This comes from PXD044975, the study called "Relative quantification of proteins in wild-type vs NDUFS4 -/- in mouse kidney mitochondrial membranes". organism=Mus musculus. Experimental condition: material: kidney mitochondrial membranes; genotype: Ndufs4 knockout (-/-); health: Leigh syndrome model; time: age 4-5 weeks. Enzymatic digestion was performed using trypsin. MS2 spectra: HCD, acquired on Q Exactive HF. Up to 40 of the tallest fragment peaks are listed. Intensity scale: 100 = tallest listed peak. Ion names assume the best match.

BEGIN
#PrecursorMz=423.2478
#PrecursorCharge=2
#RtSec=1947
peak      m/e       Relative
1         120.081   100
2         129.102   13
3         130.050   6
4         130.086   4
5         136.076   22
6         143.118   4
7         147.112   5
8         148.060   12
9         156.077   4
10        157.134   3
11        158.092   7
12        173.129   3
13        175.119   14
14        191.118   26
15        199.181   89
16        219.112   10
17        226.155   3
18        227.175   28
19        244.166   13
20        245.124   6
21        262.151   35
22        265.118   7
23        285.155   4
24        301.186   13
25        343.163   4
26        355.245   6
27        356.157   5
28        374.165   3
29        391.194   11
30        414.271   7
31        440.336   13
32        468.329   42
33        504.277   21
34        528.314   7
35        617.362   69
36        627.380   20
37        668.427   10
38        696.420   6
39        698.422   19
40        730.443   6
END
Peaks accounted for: immonium F (120.081) | y1-H2O (129.102) | y1-NH3 (130.086) | y1 (147.112) | a2 (191.118) | b2 (219.112) | y2-H2O (226.155) | y2 (244.166) | int AVN (285.155) | y3 (301.186) | y4 (414.271) | y5 (528.314) | y6 (627.380) | y7 (698.422)
Matches:
1. FAVNLGPK (high)
Modifications: none | Precursor mass error: +0.4 ppm | Intensity explained: 36% | Bonds covered: 7 of 7 | From protein: Carnitine O-palmitoyltransferase 1, liver isoform (Cpt1a, P97742) | Position in protein: 209-216 | Protein's organism: Mus musculus | Termini: one end was not made by the enzyme | Order taken from the database: none